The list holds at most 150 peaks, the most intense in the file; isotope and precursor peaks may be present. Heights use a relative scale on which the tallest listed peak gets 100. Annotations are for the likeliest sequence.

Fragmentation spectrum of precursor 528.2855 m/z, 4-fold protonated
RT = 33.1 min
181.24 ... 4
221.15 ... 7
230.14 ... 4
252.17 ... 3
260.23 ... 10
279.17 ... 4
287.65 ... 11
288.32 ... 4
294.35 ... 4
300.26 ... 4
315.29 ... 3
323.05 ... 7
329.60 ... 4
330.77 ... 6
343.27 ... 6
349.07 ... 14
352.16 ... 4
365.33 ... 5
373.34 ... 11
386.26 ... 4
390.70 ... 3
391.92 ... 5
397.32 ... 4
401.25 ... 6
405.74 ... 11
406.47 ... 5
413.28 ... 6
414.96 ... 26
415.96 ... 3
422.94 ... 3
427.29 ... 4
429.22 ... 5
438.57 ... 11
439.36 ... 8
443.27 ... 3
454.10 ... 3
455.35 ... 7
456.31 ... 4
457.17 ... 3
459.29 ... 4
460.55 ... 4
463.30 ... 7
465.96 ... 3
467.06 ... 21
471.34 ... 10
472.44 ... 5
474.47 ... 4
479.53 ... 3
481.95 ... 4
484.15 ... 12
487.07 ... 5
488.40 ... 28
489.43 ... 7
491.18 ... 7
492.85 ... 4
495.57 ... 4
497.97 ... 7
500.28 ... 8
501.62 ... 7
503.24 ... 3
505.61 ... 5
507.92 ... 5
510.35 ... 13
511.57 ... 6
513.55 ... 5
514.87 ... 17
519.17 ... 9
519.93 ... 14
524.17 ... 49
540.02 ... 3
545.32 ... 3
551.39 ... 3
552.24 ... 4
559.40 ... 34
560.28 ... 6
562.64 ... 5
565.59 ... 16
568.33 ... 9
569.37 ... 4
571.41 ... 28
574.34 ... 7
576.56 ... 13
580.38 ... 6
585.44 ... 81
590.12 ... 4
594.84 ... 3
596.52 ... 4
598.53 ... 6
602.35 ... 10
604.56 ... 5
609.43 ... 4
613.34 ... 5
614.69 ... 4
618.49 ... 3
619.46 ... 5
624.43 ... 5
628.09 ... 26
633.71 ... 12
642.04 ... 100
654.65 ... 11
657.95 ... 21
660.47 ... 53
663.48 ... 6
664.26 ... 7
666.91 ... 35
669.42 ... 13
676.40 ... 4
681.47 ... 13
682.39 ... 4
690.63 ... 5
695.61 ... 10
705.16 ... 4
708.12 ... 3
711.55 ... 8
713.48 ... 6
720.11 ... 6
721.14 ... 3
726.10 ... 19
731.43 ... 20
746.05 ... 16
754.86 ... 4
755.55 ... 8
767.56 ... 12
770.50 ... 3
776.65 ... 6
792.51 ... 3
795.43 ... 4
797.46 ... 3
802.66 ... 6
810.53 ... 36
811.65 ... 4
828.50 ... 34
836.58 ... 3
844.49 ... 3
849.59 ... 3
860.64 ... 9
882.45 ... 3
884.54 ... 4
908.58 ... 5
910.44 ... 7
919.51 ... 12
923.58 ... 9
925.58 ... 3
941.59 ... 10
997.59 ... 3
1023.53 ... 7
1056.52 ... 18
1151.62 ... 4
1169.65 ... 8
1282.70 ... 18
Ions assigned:
- y3, 373.34
- y4, 488.40
- y5, 559.40
- y6, 660.47
- y7, 731.43
- y8, 828.50
- y8(2+), 414.96
- y9, 941.59
- b5, 602.35
- b8, 919.51
- b9, 1056.52
- b10, 1169.65
- b10(2+), 585.44
- b11, 1282.70
- b11(2+), 642.04
- b13(2+), 726.10
- y7-H2O, 713.48
- y8-H2O, 810.53
- y9-H2O, 923.58
- y13-H2O(2+), 695.61
- y14-H2O(2+), 746.05
- b9-H2O(2+), 519.93
- b10-H2O(2+), 576.56
- b12-H2O(2+), 681.47
- b14-H2O(2+), 767.56
- b16-H2O(2+), 860.64
- y2 or b2, 260.23
- precursor-H2O(4+), 524.17
- y4+i, 489.43
- y5+i, 560.28
First choice: MKDNITTDHIIPATADILK [secure]
Modified residues: none
Formula: C92H156N24O30S
Precursor error: -0.5 ppm
Intensity explained: 47%
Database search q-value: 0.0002
Neutral mass: 2109.113 Da
Order taken from the database: M1-I5, T6-D8, I17-K19

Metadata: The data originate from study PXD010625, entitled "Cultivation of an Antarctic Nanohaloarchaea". Sample conditions: run type: fraction series; organism: Candidatus Nanohaloarchaeum antarcticus with Halorubrum lacusprofundi (enrichment co-culture); material: cells (whole cell protein extract); extract: SDS-PAGE gel slice, in-gel trypsin digest; fraction: gel slice 95-175 kDa. Enzyme used for proteolysis: trypsin. MS used: Orbitrap Fusion Lumos. Low-resolution MS/MS; allow 0.5 m/z on fragment masses.